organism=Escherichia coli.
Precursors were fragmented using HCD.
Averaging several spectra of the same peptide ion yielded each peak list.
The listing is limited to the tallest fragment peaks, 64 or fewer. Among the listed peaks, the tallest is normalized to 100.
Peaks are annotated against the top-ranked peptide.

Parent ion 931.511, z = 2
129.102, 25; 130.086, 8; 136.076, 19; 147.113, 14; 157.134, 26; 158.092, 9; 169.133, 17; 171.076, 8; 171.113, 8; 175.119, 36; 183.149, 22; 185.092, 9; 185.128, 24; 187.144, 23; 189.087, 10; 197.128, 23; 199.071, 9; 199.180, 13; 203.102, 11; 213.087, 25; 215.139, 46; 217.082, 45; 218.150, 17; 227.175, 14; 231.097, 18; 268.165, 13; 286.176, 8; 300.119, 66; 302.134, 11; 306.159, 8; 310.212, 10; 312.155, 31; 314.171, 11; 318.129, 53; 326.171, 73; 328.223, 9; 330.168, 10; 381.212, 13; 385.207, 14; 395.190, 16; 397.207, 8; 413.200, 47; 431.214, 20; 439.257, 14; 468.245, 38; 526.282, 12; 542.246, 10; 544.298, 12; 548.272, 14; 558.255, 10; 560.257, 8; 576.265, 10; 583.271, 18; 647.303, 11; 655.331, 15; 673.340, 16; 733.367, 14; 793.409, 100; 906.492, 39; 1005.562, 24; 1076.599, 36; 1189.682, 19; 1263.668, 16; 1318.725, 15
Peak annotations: y1+ = 147.113 | y2+ = 218.150 | y3+ = 381.212 | y4+ = 468.245 | y5+ = 583.271 | y7+ = 793.409 | y8+ = 906.492 | y9+ = 1005.562 | y10+ = 1076.599 | y11+ = 1189.682 | y12+ = 1318.725 | b2+ = 217.082 | b3+ = 318.129 | b4+ = 431.214 | b5+ = 544.298 | b6+ = 673.340 | y1-H2O+ = 129.102 | y1-NH3+ = 130.086 | b2-H2O+ = 199.071 | b3-H2O+ = 300.119 | b4-H2O+ = 413.200 | b5-H2O+ = 526.282 | b6-H2O+ = 655.331 | a2+ = 189.087 | internal-IA-CO = 157.134 | internal-AV = 171.113 | internal-IA = 185.128 | internal-TL-CO = 187.144 | internal-TL-H2O = 197.128 | internal-LL-CO = 199.180 | internal-TL = 215.139 | internal-LL = 227.175 | internal-VLP = 310.212 | internal-DTL-H2O = 312.155 | internal-EIA = 314.171 | internal-PLD = 326.171 | internal-TLL = 328.223 | internal-DTL = 330.168 | internal-LPLD = 439.257 | internal-PLDSY = 576.265 | internal-PLDSYA = 647.303 | imm. Y = 136.076
Suggested sequence: TDTLLEIAVLPLDSYAK
How sure: 99%
Runners-up: n/a
Modifications: none | Molecular formula: C85H140N18O28 | Theoretical neutral mass: 1861.0084 Da | Intensity explained: 77% | Bond coverage: 14 of 16 | Stretches of unproven order: T1-D2, P11-L12